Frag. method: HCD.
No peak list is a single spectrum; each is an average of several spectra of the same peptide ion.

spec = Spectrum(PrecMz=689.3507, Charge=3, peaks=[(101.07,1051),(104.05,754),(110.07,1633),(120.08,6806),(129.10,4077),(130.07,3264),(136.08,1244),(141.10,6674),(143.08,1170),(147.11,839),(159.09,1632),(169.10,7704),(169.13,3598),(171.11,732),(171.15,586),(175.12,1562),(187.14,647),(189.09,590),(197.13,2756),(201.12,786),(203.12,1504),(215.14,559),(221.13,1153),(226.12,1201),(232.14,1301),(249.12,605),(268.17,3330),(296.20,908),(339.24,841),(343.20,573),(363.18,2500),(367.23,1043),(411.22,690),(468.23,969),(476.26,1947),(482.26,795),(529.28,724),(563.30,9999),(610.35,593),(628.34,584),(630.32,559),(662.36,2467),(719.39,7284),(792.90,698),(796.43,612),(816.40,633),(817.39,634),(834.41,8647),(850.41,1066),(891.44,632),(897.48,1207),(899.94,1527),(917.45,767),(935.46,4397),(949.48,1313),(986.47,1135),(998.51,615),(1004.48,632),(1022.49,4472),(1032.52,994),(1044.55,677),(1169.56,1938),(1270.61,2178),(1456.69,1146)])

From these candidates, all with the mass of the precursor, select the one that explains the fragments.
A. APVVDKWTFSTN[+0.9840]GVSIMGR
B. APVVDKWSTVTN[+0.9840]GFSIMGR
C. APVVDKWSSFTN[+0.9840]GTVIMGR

Result: A, APVVDKWTFSTN[+0.9840]GVSIMGR. How many b and y ions does each candidate match? 26 for A, 17 for B and 16 for C.

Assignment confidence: 0.99
Ion assignments: 175.12 [y1], 232.14 [y2], 363.18 [y3], 476.26 [y4], 563.30 [y5], 662.36 [y6], 719.39 [y7], 834.41 [y8], 935.46 [y9], 468.23 [y9(2+)], 1022.49 [y10], 1169.56 [y11], 1270.61 [y12], 1456.69 [y13], 792.90 [y14(2+)], 850.41 [y15(2+)], 899.94 [y16(2+)], 949.48 [y17(2+)], 169.10 [b2], 268.17 [b3], 367.23 [b4], 482.26 [b5], 610.35 [b6], 796.43 [b7], 897.48 [b8], 1044.55 [b9], 816.40 [y8-H2O], 817.39 [y8-NH3], 917.45 [y9-H2O], 1004.48 [y10-H2O], 891.44 [y16-NH3(2+)], 141.10 [a2], 339.24 [a4], 169.13 [internal PV-CO], 189.09 [internal ST], 197.13 [internal PV], 201.12 [internal SI], 221.13 [internal TF-CO], 249.12 [internal TF], 296.20 [internal PVV], 343.20 [internal VDK], 411.22 [internal PVVD], 529.28 [internal VDKW], 104.05 [Imm-M], 120.08 [Imm-F], 159.09 [Imm-W]